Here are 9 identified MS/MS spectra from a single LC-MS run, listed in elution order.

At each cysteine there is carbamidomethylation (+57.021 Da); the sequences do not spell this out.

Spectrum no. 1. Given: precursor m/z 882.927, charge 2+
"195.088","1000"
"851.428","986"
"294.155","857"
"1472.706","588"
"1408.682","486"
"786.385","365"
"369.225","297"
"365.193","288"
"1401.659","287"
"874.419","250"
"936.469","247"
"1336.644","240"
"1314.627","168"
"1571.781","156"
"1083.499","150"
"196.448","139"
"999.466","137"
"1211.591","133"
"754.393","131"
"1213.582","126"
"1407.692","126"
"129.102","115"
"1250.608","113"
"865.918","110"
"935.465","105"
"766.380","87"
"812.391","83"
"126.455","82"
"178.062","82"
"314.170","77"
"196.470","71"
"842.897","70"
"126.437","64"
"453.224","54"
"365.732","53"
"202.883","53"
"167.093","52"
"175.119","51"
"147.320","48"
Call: GHVASTNVTSHGM[+15.9949]TPPR
Posterior probability: 0.90
Formula: C72H117N25O25S
Matched intensity: 38%
Neutral mass: 1763.839 Da
Annotation:
175.119	y1 +R
369.225	y3 +PP
999.466	y9
195.088	b2 +GH
294.155	b3 +V
365.193	b4 +A
766.380	b8
935.465	y9-CH4SO
1407.692	y14-CH4SO
167.093	a2
874.419	prec-NH3^2+

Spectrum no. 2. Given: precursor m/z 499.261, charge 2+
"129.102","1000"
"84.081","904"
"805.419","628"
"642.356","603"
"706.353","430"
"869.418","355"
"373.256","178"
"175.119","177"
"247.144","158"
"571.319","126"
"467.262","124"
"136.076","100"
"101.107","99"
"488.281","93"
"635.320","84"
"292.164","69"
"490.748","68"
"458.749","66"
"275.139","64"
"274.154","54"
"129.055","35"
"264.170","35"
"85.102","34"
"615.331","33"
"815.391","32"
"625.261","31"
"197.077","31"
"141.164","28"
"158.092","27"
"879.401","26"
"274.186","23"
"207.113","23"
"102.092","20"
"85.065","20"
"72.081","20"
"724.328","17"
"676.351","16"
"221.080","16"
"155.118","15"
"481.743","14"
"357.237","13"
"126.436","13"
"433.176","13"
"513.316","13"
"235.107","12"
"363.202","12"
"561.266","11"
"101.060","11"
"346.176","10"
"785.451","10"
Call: KYAM[+15.9949]DVVR
Posterior probability: 0.99
Formula: C43H72N12O13S
Matched intensity: 73%
Neutral mass: 996.507 Da
Annotation:
175.119	y1 +R
274.186	y2 +V
373.256	y3 +V
488.281	y4 +D
635.320	y5 +M[+15.9949]
706.353	y6 +A
869.418	y7 +Y
292.164	b2 +KY
363.202	b3 +A
625.261	b5 +M[+15.9949]D
724.328	b6 +V
158.092	y1-NH3
571.319	y5-CH4SO
642.356	y6-CH4SO
805.419	y7-CH4SO
274.154	b2-H2O
275.139	b2-NH3
346.176	b3-NH3
561.266	b5-CH4SO
101.107	a1
264.170	a2
467.262	prec-CH4SO^2+
490.748	prec-NH3^2+
433.176	internal AM[+15.9949]DV
72.081	imm. V
84.081	imm. K-NH3
136.076	imm. Y

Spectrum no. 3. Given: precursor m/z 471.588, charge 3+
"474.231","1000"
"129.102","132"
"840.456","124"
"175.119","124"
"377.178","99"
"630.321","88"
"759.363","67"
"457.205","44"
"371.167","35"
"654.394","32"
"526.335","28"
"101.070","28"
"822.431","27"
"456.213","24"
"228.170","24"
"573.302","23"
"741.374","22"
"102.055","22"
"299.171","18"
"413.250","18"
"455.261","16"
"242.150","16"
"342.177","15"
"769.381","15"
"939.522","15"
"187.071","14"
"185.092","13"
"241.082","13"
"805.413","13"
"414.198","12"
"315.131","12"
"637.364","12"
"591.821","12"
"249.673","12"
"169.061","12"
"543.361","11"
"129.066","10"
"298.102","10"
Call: VKGQLQEGVPSDR
Posterior probability: 0.98
Formula: C59H101N19O21
Matched intensity: 83%
Neutral mass: 1411.742 Da
Annotation:
175.119	y1 +R
377.178	y3 +SD
474.231	y4 +P
573.302	y5 +V
630.321	y6 +G
759.363	y7 +E
228.170	b2 +VK
413.250	b4 +GQ
526.335	b5 +L
654.394	b6 +Q
840.456	b8 +EG
939.522	b9 +V
457.205	y4-NH3
637.364	b6-NH3
169.061	internal EG-H2O
185.092	internal PS
187.071	internal EG
242.150	internal QL
299.171	internal GQL
315.131	internal QEG
414.198	internal QEGV
101.070	imm. Q
102.055	imm. E

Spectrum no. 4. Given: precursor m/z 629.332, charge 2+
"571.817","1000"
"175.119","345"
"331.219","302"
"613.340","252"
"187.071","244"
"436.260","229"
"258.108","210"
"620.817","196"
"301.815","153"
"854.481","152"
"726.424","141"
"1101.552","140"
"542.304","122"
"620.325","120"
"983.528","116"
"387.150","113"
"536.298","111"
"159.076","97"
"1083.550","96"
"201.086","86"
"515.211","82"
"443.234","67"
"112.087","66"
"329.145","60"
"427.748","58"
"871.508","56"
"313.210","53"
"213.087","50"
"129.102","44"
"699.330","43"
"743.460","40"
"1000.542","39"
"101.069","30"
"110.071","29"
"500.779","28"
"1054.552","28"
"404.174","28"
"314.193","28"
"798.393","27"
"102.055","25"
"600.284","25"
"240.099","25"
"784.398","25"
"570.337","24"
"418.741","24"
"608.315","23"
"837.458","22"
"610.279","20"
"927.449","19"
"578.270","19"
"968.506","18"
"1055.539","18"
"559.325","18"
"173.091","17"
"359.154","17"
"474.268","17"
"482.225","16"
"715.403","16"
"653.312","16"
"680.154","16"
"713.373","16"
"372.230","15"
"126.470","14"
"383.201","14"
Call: DAAEQLAVERR
Posterior probability: 0.99
Formula: C51H88N18O19
Matched intensity: 86%
Neutral mass: 1256.649 Da
Annotation:
175.119	y1 +R
331.219	y2 +R
559.325	y4 +VE
743.460	y6 +LA
372.230	y6^2+
871.508	y7 +Q
436.260	y7^2+
1000.542	y8 +E
500.779	y8^2+
536.298	y9^2+ +A
571.817	y10^2+ +A
187.071	b2 +DA
258.108	b3 +A
387.150	b4 +E
515.211	b5 +Q
699.330	b7 +LA
798.393	b8 +V
927.449	b9 +E
1083.550	b10 +R
313.210	y2-H2O
314.193	y2-NH3
443.234	y3-NH3
542.304	y4-NH3
613.340	y5-NH3
726.424	y6-NH3
854.481	y7-NH3
427.748	y7-NH3^2+
983.528	y8-NH3
1054.552	y9-NH3
240.099	b3-H2O
610.279	b6-H2O
159.076	a2
359.154	a4
620.325	prec-H2O^2+
620.817	prec-NH3^2+
173.091	internal AE-CO
201.086	internal AE
329.145	internal AEQ
101.069	imm. Q
102.055	imm. E
112.087	imm. R-NH3

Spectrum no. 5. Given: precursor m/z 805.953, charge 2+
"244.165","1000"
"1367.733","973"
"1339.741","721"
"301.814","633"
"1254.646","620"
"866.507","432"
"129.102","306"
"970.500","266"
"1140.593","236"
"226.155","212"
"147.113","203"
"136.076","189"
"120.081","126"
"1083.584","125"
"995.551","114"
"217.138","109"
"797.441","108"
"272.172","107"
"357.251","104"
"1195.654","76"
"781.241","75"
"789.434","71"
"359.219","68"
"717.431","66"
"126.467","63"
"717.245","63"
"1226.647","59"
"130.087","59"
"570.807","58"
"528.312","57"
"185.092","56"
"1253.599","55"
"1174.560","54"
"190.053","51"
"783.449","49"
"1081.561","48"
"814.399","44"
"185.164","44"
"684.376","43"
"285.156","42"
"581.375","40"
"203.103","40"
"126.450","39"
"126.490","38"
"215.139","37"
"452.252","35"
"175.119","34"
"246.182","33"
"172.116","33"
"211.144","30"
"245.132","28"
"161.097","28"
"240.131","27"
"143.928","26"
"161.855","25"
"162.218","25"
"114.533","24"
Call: RLLSYSSYLGNLPK
Posterior probability: 0.90
Formula: C74H119N19O21
Matched intensity: 66%
Neutral mass: 1609.891 Da
Annotation:
147.113	y1 +K
244.165	y2 +P
357.251	y3 +L
528.312	y5 +GN
970.500	b8
1083.584	b9 +L
1140.593	b10 +G
570.807	b10^2+
1254.646	b11 +N
1367.733	b12 +L
684.376	b12^2+
129.102	y1-H2O
130.087	y1-NH3
226.155	y2-H2O
789.434	b7-H2O
1226.647	a11
1339.741	a12
797.441	prec-NH3^2+
211.144	internal LP
285.156	internal LGN
136.076	imm. Y

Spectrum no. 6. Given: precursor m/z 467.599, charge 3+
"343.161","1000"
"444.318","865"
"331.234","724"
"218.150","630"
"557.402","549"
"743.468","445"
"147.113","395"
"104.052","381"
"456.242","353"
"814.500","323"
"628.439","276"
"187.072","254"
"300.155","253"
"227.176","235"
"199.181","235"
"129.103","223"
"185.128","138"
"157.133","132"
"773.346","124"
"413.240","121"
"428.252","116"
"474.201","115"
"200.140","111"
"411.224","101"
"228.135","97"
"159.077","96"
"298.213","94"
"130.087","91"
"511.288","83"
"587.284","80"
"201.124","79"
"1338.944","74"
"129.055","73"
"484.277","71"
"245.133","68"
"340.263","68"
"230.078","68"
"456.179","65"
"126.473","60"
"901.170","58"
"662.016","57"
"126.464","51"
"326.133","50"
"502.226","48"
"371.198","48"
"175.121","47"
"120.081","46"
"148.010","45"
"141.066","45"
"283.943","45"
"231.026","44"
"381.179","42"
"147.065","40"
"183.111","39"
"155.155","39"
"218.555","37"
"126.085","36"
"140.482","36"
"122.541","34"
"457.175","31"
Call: LNDLMADALILAK
Posterior probability: 0.99
Formula: C62H109N15O19S
Matched intensity: 86%
Neutral mass: 1399.775 Da
Annotation:
147.113	y1 +K
218.150	y2 +A
331.234	y3 +L
444.318	y4 +I
557.402	y5 +L
628.439	y6 +A
743.468	y7 +D
814.500	y8 +A
228.135	b2 +LN
343.161	b3 +D
456.242	b4 +L
587.284	b5 +M
773.346	b7 +AD
129.103	y1-H2O
130.087	y1-NH3
201.124	y2-NH3
326.133	b3-NH3
200.140	a2
428.252	a4
157.133	internal AL-CO
159.077	internal AD-CO
185.128	internal AL
187.072	internal AD
199.181	internal LI-CO
227.176	internal LI
230.078	internal ND
245.133	internal LM
298.213	internal ALI
300.155	internal DAL
413.240	internal DALI
474.201	internal NDLM
104.052	imm. M

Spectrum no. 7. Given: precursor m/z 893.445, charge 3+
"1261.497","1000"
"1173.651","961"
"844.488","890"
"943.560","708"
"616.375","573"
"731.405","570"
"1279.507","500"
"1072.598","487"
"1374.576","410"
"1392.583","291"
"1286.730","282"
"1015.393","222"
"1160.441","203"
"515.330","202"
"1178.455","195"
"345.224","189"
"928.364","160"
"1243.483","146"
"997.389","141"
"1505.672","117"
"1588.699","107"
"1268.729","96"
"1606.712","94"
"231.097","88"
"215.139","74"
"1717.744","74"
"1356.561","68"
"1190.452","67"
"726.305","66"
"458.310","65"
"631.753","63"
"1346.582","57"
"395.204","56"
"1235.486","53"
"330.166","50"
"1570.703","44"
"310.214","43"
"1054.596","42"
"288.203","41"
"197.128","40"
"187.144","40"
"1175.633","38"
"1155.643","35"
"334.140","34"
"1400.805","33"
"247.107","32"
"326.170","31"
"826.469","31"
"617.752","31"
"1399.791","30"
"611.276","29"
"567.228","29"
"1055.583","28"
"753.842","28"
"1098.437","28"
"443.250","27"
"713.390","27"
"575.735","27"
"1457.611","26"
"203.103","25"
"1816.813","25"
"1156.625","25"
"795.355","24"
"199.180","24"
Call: ASVHSEDSDSYTLLTEVIDTGIGIR
Posterior probability: 0.99
Formula: C114H184N30O44
Matched intensity: 91%
Neutral mass: 2677.313 Da
Annotation:
288.203	y2 +IR
345.224	y3 +G
458.310	y4 +I
515.330	y5 +G
616.375	y6 +T
731.405	y7 +D
844.488	y8 +I
943.560	y9 +V
1072.598	y10 +E
1173.651	y11 +T
1286.730	y12 +L
395.204	b4
611.276	b6 +SE
726.305	b7 +D
928.364	b9 +SD
1015.393	b10 +S
1178.455	b11 +Y
1279.507	b12 +T
1392.583	b13 +L
1505.672	b14 +L
1606.712	b15 +T
713.390	y7-H2O
826.469	y8-H2O
1054.596	y10-H2O
1055.583	y10-NH3
1155.643	y11-H2O
1156.625	y11-NH3
1268.729	y12-H2O
997.389	b10-H2O
1160.441	b11-H2O
1261.497	b12-H2O
1374.576	b13-H2O
1588.699	b15-H2O
1717.744	b16-H2O
1816.813	b17-H2O
187.144	internal TL-CO
197.128	internal TL-H2O
203.103	internal TE-CO
215.139	internal TL
231.097	internal TE
330.166	internal TEV
443.250	internal LTEV

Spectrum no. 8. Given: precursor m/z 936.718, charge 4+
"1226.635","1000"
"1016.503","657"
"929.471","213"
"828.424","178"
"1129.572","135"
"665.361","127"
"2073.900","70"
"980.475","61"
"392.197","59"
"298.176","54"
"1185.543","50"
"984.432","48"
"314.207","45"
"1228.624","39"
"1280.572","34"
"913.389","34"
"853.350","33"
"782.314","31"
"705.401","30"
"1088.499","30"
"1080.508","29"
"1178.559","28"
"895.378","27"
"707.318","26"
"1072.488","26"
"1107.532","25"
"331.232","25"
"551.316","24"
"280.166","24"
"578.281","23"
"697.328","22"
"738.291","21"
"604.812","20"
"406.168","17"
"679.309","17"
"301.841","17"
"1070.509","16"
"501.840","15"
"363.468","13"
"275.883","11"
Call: VLTPFFWESLSNLASEGHSGSGTLPLSTYNGYAIK
Posterior probability: 0.90
Formula: C172H255N41O53
Matched intensity: 80%
Neutral mass: 3742.843 Da
Annotation:
331.232	y3 +AIK
551.316	y5 +GY
665.361	y6 +N
828.424	y7 +Y
929.471	y8 +T
1016.503	y9 +S
1129.572	y10 +L
1226.635	y11 +P
314.207	b3 +VLT
705.401	b6 +PFF
1107.532	b9 +WES
1080.508	b20^2+
604.812	y11-H2O^2+
280.166	internal PLS-H2O
298.176	internal PLS
392.197	internal PFF
406.168	internal NGYA
707.318	internal PFFWE

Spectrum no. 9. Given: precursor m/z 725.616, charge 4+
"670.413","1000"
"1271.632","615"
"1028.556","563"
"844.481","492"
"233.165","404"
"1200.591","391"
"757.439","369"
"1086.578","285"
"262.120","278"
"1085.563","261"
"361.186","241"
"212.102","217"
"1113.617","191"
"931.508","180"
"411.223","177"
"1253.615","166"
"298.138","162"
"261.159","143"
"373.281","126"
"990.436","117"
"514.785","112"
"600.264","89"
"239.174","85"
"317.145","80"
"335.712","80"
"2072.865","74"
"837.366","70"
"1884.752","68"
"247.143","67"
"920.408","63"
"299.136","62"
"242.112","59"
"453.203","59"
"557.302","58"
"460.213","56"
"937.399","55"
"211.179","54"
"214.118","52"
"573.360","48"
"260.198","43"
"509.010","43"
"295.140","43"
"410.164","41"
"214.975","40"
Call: ASASATEFATAFNVFIADGPSSSPAELIK
Posterior probability: 0.90
Formula: C130H199N31O44
Matched intensity: 84%
Neutral mass: 2898.435 Da
Annotation:
260.198	y2 +IK
373.281	y3 +L
573.360	y5 +AE
670.413	y6 +P
335.712	y6^2+
757.439	y7 +S
844.481	y8 +S
931.508	y9 +S
1028.556	y10 +P
514.785	y10^2+
1085.563	y11 +G
1200.591	y12 +D
1271.632	y13 +A
317.145	b4
1253.615	y13-H2O
212.102	b3-H2O
299.136	b4-H2O
600.264	b7-H2O
990.436	b11-H2O
214.118	internal NV
233.165	internal FI-CO
242.112	internal GPS
247.143	internal VF
261.159	internal FI
262.120	internal FN
298.138	internal PAE
361.186	internal FNV
411.223	internal PAEL

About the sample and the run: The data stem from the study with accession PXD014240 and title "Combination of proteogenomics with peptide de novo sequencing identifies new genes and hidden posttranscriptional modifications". Source organism: Sordaria macrospora. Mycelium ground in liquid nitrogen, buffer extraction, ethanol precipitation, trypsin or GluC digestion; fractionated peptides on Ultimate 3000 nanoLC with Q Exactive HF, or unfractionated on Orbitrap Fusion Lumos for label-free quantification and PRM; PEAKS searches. The sample: strain: R19027 (wild type); genotype: wild type; genome: PRJNA391581; material: mycelium; time: 7 days; medium: BMM liquid medium; method: trypsin digestion, pH 8. The enzyme used for digestion was trypsin.